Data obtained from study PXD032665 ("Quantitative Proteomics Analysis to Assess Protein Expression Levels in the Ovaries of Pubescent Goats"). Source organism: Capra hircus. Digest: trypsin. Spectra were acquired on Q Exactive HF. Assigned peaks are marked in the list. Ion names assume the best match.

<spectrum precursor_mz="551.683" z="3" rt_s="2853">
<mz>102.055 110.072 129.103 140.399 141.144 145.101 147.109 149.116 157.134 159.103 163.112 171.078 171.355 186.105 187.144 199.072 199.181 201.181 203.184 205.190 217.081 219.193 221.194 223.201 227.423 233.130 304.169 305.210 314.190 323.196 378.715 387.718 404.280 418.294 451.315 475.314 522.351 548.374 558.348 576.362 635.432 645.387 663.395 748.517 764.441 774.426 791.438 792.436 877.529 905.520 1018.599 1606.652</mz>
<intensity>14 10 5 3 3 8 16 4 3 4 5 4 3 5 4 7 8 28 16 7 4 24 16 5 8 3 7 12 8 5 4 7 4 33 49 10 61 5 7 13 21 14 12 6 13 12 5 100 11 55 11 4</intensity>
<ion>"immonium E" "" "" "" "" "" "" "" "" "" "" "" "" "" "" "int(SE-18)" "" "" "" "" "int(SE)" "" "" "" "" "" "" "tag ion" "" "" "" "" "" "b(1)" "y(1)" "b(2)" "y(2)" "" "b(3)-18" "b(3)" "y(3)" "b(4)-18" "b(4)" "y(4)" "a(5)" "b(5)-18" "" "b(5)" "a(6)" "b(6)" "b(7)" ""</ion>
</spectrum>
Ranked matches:
* (+304.21)-LGTSELLLAK(+304.21) (confidence 99%)
PTMs: an iTRAQ 8-plex tag on the N-terminus and an iTRAQ 8-plex tag on K10
Molecular formula: C61[13C]14H133N17[15N]2O21
Monoisotopic mass: 1652.0334 Da
Cleavages seen: 9 of 9
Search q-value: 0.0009
Neutral mass: 1652.027 Da
Order taken from the database: none